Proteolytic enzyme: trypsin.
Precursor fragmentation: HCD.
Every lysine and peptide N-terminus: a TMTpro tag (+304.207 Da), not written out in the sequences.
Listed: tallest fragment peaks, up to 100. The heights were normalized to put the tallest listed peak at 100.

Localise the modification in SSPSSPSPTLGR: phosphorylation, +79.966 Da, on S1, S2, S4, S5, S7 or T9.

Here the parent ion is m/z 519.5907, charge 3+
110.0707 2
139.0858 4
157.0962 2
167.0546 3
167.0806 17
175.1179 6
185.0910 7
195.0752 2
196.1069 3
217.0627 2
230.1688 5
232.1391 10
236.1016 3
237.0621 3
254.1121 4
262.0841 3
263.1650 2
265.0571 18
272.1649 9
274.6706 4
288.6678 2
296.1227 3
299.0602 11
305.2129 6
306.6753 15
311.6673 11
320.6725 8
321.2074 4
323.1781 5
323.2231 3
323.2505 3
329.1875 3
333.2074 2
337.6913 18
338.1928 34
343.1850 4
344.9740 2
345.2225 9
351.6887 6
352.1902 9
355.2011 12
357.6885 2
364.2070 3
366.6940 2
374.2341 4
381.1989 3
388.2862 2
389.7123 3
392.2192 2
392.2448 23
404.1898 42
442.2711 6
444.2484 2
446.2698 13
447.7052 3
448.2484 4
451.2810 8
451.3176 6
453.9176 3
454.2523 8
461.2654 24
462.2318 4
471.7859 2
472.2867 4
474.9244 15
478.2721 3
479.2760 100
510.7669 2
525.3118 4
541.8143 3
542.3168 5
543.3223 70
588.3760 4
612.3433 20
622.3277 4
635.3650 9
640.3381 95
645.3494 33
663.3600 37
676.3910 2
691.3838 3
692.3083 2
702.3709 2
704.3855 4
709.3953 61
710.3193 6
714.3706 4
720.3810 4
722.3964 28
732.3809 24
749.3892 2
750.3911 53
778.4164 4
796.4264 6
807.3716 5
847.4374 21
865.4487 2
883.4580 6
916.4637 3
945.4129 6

The fragment evidence, y7^2 at 404.1898, b5 at 750.3911 and b6 at 847.4374, agrees with S7 but not with S5. Localization to S7 is in line with y5^2 at 272.1649, y4 at 446.2698 and y5 at 543.3223; localization to T9 is not. There is a fit between y7^2 at 404.1898, b4 at 663.3600 and b5 at 750.3911 and S7, and none between y7^2 at 404.1898, b4 at 663.3600 and b5 at 750.3911 and S4. The residue carrying it is S7: SSPSSPS(ph)PTLGR.

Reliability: confident, 99%
Ions assigned:
int(SP-CO)	157.0962
int(SP-H2O)	167.0806
y1	175.1179
int(SP)	185.0910
y2	232.1391
int(PS(ph)-CO)	237.0621
int(PS(ph))	265.0571
y5^2	272.1649
intact tag	305.2129
y6-H3PO4^2	306.6753
y3	345.2225
y7-H3PO4^2	355.2011
b1	392.2448
y7^2	404.1898
y4	446.2698
y8^2	447.7052
a2	451.2810
b2-H2O	461.2654
b2	479.2760
y5-H2O	525.3118
y5	543.3223
y6-H3PO4	612.3433
a4	635.3650
b4-H2O	645.3494
b4	663.3600
y6-H2O	692.3083
y7-H3PO4	709.3953
y6	710.3193
a5	722.3964
b5-H2O	732.3809
b5	750.3911
y8-H3PO4	796.4264
y7	807.3716
b6	847.4374
y9-H3PO4	883.4580
b7-H3PO4	916.4637